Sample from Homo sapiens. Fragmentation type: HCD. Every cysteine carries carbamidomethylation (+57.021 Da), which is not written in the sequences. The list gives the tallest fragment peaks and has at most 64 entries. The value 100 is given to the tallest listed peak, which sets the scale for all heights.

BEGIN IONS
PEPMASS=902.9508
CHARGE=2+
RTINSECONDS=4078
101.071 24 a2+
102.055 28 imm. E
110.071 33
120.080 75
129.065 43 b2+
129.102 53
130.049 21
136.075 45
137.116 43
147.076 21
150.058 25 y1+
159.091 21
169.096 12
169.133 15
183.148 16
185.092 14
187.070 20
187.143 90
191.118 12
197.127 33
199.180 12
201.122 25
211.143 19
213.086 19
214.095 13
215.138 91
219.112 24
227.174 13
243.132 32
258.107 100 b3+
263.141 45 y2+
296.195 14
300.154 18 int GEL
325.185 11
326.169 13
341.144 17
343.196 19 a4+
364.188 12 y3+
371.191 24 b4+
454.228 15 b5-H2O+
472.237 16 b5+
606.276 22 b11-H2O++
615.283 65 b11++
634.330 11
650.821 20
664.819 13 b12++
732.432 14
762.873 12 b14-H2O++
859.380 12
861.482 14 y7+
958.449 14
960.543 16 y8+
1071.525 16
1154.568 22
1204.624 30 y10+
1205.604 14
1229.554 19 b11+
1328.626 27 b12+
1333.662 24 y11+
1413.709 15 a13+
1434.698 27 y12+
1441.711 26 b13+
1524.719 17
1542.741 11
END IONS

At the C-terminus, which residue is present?
It is methionine (M).

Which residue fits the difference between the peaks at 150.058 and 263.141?
Subtraction gives 113.083, which matches the residue mass of leucine or isoleucine (L/I) (113.084).

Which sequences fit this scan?
1) AGELTEDEVERVITIM, 99%

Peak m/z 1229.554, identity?
The signal at m/z 1229.554 is annotated b11+: the first 11 residues (AGELTEDEVER), charge 1+.